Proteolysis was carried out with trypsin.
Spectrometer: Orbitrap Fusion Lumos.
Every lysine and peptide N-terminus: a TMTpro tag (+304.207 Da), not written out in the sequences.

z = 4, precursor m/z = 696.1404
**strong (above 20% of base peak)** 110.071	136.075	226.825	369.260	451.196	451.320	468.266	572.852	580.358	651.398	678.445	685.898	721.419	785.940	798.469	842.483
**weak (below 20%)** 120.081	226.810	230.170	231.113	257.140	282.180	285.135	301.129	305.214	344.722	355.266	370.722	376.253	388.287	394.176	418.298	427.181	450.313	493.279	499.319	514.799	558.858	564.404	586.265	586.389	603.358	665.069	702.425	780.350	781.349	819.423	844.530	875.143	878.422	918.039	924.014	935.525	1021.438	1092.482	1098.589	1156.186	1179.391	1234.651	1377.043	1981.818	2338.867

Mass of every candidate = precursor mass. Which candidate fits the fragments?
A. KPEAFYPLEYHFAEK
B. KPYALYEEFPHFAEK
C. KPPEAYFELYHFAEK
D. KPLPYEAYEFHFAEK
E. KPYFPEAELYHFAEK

The answer is E.

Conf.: 99%
Marked peaks: imm(H) at 110.07; imm(F) at 120.08; imm(Y) at 136.08; internal HF-CO at 257.14; internal HF at 285.14; internal YH at 301.13; intact tag at 305.21; b1++ at 369.26; internal PEAE at 427.18; y1 at 451.32; y5++ at 468.27; b3++ at 499.32; b4++ at 572.85; y2 at 580.36; y3 at 651.40; b6++ at 685.90; b7++ at 721.42; b8++ at 785.94; y4 at 798.47; y11++ at 819.42; b9++ at 842.48; b10++ at 924.01; y5 at 935.53; y6 at 1098.59